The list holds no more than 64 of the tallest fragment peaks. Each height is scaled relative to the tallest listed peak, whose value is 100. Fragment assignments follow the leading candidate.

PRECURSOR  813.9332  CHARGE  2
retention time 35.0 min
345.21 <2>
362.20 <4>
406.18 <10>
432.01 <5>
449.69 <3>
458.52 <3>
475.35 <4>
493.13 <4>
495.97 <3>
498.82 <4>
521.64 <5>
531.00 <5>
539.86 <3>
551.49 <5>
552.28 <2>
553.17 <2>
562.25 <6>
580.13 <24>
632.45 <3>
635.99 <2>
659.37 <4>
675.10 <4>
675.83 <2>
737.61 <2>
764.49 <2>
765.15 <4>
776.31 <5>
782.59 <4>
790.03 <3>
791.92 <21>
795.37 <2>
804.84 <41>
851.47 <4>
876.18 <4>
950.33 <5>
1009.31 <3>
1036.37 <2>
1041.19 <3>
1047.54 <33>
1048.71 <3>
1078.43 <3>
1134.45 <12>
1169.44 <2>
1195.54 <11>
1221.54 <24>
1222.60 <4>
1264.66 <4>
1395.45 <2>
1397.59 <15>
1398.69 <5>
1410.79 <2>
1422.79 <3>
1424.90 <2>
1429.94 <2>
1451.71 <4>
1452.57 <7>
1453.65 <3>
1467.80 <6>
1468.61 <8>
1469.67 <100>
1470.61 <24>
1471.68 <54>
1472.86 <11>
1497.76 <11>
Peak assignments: [(345.21, "y3 +LGR"), (776.31, "y8"), (950.33, "y10 +SS"), (1047.54, "y11 +P"), (1134.45, "y12 +S"), (1221.54, "y13 +S"), (406.18, "b1 +(+304.21)-T"), (493.13, "b2 +S"), (580.13, "b3 +S"), (851.47, "b6 +PSS"), (1009.31, "b8 +TG"), (1195.54, "b10 +SV"), (1452.57, "b13 +SLG"), (562.25, "b3-H2O"), (659.37, "b4-H2O"), (1078.43, "b9-H2O"), (1264.66, "b11-H2O"), (804.84, "parent-H2O++"), (1048.71, "y11 13C"), (1222.60, "y13 13C"), (1453.65, "b13 13C")]
Leading candidate: (+304.21)-TSSPSSTGSVSLGR, probability 0.99
PTMs: a TMTpro tag on the N-terminus
Bonds covered: 9 of 13
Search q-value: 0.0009
Measured neutral mass: 1625.852 Da
Order not shown by the fragments: T7-G8, S9-V10, L12-G13

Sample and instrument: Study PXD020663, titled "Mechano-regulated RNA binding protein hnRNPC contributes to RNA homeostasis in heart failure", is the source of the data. Species sampled: Homo sapiens. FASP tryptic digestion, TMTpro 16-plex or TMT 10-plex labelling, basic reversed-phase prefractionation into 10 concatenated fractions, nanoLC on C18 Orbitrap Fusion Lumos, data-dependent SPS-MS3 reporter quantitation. Proteolysis: trypsin. Tandem mass spectra were obtained on Orbitrap Fusion Lumos by means of CID fragmentation. The fragment scans are low resolution (about ±0.5 m/z).